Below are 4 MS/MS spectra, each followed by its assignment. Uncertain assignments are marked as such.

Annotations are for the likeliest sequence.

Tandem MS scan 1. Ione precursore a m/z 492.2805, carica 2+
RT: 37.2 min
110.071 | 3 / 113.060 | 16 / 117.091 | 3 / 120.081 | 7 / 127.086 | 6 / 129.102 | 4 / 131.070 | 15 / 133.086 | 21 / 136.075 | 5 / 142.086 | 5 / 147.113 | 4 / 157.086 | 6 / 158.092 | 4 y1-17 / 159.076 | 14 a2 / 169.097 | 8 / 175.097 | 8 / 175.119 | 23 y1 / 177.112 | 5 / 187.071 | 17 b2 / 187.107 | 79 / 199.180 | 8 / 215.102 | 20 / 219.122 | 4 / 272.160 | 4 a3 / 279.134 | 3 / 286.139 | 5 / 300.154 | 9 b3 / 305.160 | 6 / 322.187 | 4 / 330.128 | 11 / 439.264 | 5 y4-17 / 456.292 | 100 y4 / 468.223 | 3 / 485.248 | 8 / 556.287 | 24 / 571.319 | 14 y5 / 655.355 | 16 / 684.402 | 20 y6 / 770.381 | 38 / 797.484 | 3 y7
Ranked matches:
#1 DAILDPAIR [0.95]
Mass error: +1.7 ppm
Explained intensity: 38%
Observed mass: 982.546 Da

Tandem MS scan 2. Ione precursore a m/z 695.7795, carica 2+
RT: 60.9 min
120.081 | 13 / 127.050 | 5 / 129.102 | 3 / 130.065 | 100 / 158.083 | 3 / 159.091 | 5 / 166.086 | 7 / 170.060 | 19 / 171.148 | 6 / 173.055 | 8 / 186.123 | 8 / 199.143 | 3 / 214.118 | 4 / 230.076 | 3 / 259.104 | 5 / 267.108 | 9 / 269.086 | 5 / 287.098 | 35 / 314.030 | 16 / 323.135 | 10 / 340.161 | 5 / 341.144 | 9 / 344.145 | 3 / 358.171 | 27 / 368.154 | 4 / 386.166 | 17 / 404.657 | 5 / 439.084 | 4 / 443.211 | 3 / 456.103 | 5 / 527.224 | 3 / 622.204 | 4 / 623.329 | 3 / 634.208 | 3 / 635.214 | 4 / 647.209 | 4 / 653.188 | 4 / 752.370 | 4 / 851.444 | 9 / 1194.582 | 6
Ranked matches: no peptide assigned
Observed mass: 1389.544 Da

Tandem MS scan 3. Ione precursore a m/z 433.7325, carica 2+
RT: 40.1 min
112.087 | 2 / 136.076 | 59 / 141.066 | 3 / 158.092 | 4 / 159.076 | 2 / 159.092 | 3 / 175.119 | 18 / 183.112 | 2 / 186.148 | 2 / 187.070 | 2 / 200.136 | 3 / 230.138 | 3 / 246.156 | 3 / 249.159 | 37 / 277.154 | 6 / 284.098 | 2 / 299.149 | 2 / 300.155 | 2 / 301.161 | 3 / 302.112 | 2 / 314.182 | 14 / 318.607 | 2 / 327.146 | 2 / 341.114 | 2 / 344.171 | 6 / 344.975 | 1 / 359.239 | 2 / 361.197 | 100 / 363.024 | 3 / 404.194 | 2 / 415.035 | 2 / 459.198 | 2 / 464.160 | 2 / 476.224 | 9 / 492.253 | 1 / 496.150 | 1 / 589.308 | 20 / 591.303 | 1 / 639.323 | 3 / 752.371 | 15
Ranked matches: unassigned
Observed mass: 865.450 Da

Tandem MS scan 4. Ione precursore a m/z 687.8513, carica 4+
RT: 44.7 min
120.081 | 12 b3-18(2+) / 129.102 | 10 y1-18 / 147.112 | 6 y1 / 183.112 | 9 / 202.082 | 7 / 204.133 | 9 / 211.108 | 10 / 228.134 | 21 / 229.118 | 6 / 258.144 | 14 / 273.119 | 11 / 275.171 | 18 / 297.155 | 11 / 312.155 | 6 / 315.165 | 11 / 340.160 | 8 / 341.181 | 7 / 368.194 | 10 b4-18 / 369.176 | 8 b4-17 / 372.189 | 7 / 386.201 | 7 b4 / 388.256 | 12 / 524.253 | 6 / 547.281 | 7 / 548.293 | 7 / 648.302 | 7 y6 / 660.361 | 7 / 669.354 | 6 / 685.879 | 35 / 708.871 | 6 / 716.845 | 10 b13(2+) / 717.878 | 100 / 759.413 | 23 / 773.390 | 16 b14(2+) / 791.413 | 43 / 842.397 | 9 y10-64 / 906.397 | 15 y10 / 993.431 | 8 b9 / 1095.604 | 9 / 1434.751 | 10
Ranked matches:
#1 KGAEQMNSFKPDVIIALGGGSPM(+15.99)DAAK [0.90]
Mass error: +5.0 ppm
Explained intensity: 22%
Observed mass: 2747.376 Da

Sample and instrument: The protease used was trypsin. Instrument: Q Exactive (fragmentation by HCD).